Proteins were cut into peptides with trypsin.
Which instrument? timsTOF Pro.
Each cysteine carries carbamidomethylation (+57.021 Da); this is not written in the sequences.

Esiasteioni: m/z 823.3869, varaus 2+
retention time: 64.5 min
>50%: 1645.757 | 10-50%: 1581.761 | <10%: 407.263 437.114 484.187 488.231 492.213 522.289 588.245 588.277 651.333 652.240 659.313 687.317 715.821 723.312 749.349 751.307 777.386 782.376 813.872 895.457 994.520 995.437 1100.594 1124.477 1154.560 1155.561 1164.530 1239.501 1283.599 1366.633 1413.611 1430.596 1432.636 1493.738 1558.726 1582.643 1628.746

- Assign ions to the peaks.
  y3 at 407.263 | int. M(+15.99)EC at 437.114 | b4 at 492.213 | y4 at 522.289 | b5-CH4SO at 588.245 | y5 at 651.333 | b5 at 652.240 | y11^2+ at 715.821 | a6 at 723.312 | b6 at 751.307 | y6 at 782.376 | y7 at 895.457 | y8 at 994.520 | b8 at 995.437 | b9 at 1124.477 | y9 at 1154.560 | y9 isotope at 1155.561 | b10 at 1239.501 | y10 at 1283.599 | y11-CH4SO at 1366.633 | y11-NH3 at 1413.611 | y12 at 1558.726 | precursor at 1645.757

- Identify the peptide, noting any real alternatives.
  1. SKM(+15.99)ECVLMEDFLK (99%)

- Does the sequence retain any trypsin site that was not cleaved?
  Uncut after K2; total 1.